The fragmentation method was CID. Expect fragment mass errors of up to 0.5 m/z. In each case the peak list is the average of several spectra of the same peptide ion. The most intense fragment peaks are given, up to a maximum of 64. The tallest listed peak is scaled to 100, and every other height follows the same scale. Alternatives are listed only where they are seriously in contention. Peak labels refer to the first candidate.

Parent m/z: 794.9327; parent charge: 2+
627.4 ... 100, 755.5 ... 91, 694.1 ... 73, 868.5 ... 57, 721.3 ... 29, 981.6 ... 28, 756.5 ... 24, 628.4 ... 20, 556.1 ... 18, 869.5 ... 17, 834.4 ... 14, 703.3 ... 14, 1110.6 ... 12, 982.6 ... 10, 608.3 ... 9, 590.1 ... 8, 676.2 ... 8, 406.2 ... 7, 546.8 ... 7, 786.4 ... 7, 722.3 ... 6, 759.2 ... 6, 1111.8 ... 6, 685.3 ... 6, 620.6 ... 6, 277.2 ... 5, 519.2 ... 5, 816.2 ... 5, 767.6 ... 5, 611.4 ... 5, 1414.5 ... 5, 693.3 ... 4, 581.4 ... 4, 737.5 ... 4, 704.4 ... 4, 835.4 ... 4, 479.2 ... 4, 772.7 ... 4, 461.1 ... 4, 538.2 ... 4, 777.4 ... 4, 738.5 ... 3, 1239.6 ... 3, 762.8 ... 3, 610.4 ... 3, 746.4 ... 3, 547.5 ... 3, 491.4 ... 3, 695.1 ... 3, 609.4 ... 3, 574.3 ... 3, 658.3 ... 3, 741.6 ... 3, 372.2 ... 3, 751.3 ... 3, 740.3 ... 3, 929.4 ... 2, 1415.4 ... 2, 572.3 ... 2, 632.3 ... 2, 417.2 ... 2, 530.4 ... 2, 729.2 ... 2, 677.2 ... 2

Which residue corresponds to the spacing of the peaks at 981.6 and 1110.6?
Observed difference: 129.0. Matching residue: glutamate (E). Residue mass: 129.0.

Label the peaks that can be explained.
417.2 y3 +LER | 530.4 y4 +L | 627.4 y5 +P | 755.5 y6 +K | 868.5 y7 +I | 981.6 y8 +L | 491.4 y8^2+ | 1110.6 y9 +E | 556.1 y9^2+ | 694.1 y11^2+ +FE | 479.2 b4 | 608.3 b5 +E | 721.3 b6 +L | 834.4 b7 +I | 610.4 y5-NH3 | 737.5 y6-H2O | 461.1 b4-H2O | 590.1 b5-H2O | 703.3 b6-H2O | 693.3 a6 | 628.4 y5 iso1 | 704.4 b6-H2O iso1 | 722.3 b6 iso1 | 756.5 y6 iso1 | 835.4 b7 iso1 | 869.5 y7 iso1 | 982.6 y8 iso1

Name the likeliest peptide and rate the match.
#1 SDFEELIKPLLER | 0.99

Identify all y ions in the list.
y3, y4, y5, y6, y7, y8, y9 and y11.

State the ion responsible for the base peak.
It is y5 at m/z 627.4: the last 5 residues (PLLER), charge 1+.